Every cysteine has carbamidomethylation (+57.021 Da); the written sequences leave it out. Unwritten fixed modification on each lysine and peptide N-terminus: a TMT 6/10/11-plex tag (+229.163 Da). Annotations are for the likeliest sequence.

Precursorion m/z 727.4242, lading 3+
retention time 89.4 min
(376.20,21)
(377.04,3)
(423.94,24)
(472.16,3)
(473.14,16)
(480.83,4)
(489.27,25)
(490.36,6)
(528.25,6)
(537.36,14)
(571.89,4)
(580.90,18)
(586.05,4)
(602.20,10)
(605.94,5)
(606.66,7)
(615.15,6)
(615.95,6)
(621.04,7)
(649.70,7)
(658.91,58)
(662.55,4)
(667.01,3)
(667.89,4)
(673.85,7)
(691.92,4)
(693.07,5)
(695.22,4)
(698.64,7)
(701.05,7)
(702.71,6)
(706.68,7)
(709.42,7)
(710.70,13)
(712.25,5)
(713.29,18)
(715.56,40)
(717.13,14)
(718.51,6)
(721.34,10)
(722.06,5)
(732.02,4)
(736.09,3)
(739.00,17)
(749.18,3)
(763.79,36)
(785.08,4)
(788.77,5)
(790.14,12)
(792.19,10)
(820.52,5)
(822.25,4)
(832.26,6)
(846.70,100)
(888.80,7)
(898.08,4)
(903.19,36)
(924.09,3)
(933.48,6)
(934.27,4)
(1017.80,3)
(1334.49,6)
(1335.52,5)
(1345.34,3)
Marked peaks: 376.20 y1, 377.04 y1 isotope, 423.94 y5 2+, 489.27 y2, 490.36 y2 isotope, 537.36 b8 2+, 580.90 b9 2+, 658.91 b11-H2O 2+, 667.89 b11 2+, 721.34 precursor-H2O 3+, 790.14 b13 2+, 846.70 y5 or b14 2+, 903.19 b15 2+, 933.48 y6, 1334.49 b11, 1335.52 b11 isotope
Interpretation: EVSITNSLSSSPFIIK [0.90]
Mods: only the fixed ones
Formula: C93[13C]8H168N20[15N]2O30
Monoisotopic mass: 2179.2506 Da
Error: +0.1 ppm
Explained intensity: 48%
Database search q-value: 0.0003
Source protein: Serine/threonine-protein kinase SBK1 (Sbk1, Q8QZX0)
Residues: 97-112
Taxon: Mus musculus
Stretches of unproven order: E1-L8, P12-F13

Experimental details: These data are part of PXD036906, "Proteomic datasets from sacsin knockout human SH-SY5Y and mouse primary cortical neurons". Sample organism: Mus musculus. Protein digestion was performed with trypsin. Peptide fragmentation: CID. Expect fragment mass errors of up to 0.5 m/z.